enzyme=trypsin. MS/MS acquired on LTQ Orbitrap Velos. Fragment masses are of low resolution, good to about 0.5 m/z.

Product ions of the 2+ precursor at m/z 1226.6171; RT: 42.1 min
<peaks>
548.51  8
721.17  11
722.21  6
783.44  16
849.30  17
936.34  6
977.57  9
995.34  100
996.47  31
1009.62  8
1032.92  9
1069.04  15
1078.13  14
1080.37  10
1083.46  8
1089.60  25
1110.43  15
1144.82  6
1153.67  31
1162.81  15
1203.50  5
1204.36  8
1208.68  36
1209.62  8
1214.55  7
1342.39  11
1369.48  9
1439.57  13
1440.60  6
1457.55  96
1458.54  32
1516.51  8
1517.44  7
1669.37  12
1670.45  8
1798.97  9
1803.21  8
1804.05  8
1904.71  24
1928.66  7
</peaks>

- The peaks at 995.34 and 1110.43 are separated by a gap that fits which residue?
  The spacing comes out at 115.09. That corresponds to aspartate (D), residue mass 115.03.

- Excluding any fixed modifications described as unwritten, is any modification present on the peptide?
  Modifications to report: none.

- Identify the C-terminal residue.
  That is lysine (K).

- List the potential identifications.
  ILAHLTGTEFMQDPDEEHLKK
How sure: near certain, 99%

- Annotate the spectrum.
  y6 = 783.44, y8 = 995.34, y9 = 1110.43, y11 = 1369.48, y12 = 1516.51, y16 = 1904.71, y17^2 = 1009.62, y18^2 = 1078.13, b9 = 936.34, b10 = 1083.46, b11 = 1214.55, b12 = 1342.39, b13 = 1457.55, b18^2 = 1032.92, b19^2 = 1089.60, b20^2 = 1153.67, y18-H2O^2 = 1069.04, b13-H2O = 1439.57, b19-H2O^2 = 1080.37, y8 isotope = 996.47, b13 isotope = 1458.54, y12 isotope = 1517.44

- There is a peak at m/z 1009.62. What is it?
  The signal at m/z 1009.62 corresponds to y17^2, namely the last 17 residues (LTGTEFMQDPDEEHLKK), charge 2+.

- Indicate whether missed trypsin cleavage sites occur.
  missed=1; after K20.

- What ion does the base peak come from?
  m/z 995.34 is assigned as y8, that is, the last 8 residues (PDEEHLKK), charge 1+.

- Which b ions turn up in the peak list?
  b9, b10, b11, b12, b13, b18, b19 and b20.